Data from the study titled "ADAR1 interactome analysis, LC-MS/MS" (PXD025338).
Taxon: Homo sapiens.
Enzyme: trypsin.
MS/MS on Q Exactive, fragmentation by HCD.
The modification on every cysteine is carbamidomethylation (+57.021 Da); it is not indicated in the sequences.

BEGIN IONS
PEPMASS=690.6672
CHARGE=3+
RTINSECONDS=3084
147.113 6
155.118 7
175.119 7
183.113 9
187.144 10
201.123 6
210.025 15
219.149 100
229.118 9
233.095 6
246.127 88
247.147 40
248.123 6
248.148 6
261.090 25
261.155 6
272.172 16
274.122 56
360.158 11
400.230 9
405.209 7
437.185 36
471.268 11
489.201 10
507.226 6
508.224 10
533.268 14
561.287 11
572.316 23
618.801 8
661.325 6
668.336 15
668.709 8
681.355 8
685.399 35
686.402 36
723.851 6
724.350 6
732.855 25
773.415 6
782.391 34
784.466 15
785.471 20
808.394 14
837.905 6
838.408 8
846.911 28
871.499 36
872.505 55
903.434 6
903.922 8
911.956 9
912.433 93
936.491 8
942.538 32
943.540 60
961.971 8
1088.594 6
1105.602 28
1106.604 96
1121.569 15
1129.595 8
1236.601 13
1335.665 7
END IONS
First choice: FVMEVEVDGQKFQGAGSNK [0.99]
Modified residues: none; Monoisotopic mass: 2068.9888 Da; Precursor error: -4.4 ppm; Bond coverage: 15 of 18; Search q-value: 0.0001; Organism: Homo sapiens; Neutral mass: 2068.980 Da
Identified fragments:
147.113 → y1
219.149 → a2
247.147 → b2
261.155 → y2
360.158 → int. VME
405.209 → y4
489.201 → int. MEVE
507.226 → b4
533.268 → y6
561.287 → y11++
618.801 → y12++
661.325 → y7
668.336 → y13++
723.851 → y14-H2O++
724.350 → y14-NH3++
732.855 → y14++
782.391 → y15++
808.394 → y8
837.905 → y16-H2O++
838.408 → y16-H2O++ iso1
846.911 → y16++
903.434 → y17-H2O++
903.922 → y17-NH3++
912.433 → y17++
936.491 → y9
961.971 → y18++
1121.569 → y11
1236.601 → y12
1335.665 → y13
Another precursor seems to contribute: CLYASVLTAQPR, 2+, precursor 689.86. Ions: y1 175.119, y2 272.172, b2 274.122, y3 400.230, b3 437.185, y4 471.268, b4 508.224, y5 572.316, y6 685.399, y7 784.466, y8 871.499, y9 942.538, y10 1105.602